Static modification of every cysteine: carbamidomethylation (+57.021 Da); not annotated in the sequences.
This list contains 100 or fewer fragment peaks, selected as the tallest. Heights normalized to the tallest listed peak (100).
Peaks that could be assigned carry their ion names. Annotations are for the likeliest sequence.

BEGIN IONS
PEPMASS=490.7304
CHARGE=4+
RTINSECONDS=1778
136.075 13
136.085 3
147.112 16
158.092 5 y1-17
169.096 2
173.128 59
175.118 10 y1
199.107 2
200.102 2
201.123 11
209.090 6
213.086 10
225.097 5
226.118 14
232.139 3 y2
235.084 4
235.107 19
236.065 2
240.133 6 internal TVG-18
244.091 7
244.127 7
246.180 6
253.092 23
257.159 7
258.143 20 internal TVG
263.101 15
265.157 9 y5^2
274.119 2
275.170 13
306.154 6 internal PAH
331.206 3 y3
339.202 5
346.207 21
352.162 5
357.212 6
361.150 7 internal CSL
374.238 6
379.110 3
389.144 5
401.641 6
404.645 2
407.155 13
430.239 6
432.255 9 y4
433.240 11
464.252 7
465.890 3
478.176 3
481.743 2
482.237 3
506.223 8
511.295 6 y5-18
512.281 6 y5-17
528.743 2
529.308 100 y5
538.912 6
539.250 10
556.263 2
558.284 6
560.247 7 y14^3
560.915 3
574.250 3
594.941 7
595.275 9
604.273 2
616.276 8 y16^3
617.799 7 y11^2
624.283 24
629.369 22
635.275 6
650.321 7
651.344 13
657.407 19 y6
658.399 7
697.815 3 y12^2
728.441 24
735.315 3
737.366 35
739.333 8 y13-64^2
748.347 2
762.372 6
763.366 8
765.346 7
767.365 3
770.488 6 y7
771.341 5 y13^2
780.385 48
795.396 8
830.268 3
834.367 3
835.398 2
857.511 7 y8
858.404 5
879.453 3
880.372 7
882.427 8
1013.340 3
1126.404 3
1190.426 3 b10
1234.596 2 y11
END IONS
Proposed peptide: IPAHM[Oxidation]CGCCSLKPTVGR (confidence 0.99)
Mods: oxidation on M5
Formula: C79H134N26O24S4
Precursor error: -1.1 ppm
Bonds covered: 13 of 16
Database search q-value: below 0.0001
Neutral mass: 1958.892 Da

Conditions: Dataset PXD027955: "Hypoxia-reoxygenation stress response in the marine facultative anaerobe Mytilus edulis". Sample from Mytilus edulis. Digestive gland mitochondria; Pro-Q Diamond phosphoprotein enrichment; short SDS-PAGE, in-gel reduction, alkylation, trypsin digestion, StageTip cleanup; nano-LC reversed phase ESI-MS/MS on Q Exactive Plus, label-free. The sample: material: digestive gland mitochondria; extract: phosphoprotein enrichment; treatment: hypoxia-reoxygenation (10 min anoxia, 15 min reoxygenation). Enzymatic digestion was performed using trypsin.